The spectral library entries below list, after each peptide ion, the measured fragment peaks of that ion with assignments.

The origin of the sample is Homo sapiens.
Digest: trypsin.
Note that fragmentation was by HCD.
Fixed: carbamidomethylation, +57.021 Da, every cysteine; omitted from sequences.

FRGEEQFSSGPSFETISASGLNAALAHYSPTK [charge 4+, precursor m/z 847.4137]
| 120.0811 | 46.0 | (F immonium)
| 129.1025 | 10.3 | (y1-H2O)
| 130.0867 | 8.5 | (y1-NH3)
| 147.1128 | 18.4 | (y1)
| 185.1651 | 68.5 |
| 187.1447 | 9.8 | (int TI-CO)
| 213.1601 | 30.3 |
| 215.1387 | 8.1 | (int TI)
| 268.1656 | 9.0 |
| 345.2138 | 14.3 | (y3)
| 432.2453 | 14.1 | (y4)
| 461.2068 | 9.2 | (int PSFE)
| 571.3226 | 18.1 |
| 595.3131 | 7.4 | (y5)
| 619.2834 | 9.9 | (b5)
| 637.6850 | 11.5 |
| 646.2865 | 8.8 | (b12-H2O^2)
| 655.3101 | 6.9 |
| 671.8591 | 9.3 | (y13^2)
| 699.6655 | 7.5 |
| 715.3755 | 16.2 | (y14^2)
| 732.3708 | 15.7 | (y6)
| 747.3422 | 22.3 | (b6)
| 750.8934 | 15.4 | (y15^2)
| 785.9015 | 8.0 | (y16-NH3^2)
| 793.3590 | 6.9 | (b14^2)
| 794.4138 | 36.5 | (y16^2)
| 794.9119 | 42.9 | (y16^2 isotope)
| 803.4091 | 14.6 | (y7)
| 820.9005 | 8.4 |
| 834.8687 | 7.3 | (b15-H2O^2)
| 835.3687 | 11.1 | (b15-NH3^2)
| 850.9554 | 14.8 | (y17^2)
| 851.4584 | 17.2 | (y17^2 isotope)
| 852.8995 | 9.9 |
| 885.4230 | 22.8 |
| 894.4100 | 17.3 | (b7)
| 901.4799 | 18.6 | (y18^2)
| 916.4863 | 12.0 | (y8)
| 934.9510 | 20.1 |
| 956.0256 | 15.9 |
| 957.4865 | 6.8 | (y19-NH3^2)
| 965.9991 | 6.8 | (y19^2)
| 966.4960 | 12.8 | (y19^2 isotope)
| 978.4741 | 22.9 |
| 981.4465 | 13.1 | (b8)
| 987.5309 | 14.1 | (y9)
| 988.5222 | 8.3 |
| 1008.0002 | 8.4 |
| 1029.0045 | 8.7 |
| 1039.5145 | 7.2 |
| 1041.4852 | 8.0 |
| 1048.5013 | 11.8 |
| 1051.5605 | 17.6 |
| 1057.5098 | 100.0 |
| 1059.5432 | 7.6 |
| 1068.4700 | 14.1 | (b9)
| 1114.0421 | 13.2 |
| 1125.5002 | 23.9 | (b10)
| 1172.6050 | 16.2 | (y11)
| 1308.6223 | 8.6 |
| 1309.6115 | 12.6 |
| 1310.5959 | 7.1 |
| 1429.7469 | 6.8 | (y14)
ID confidence: 0.99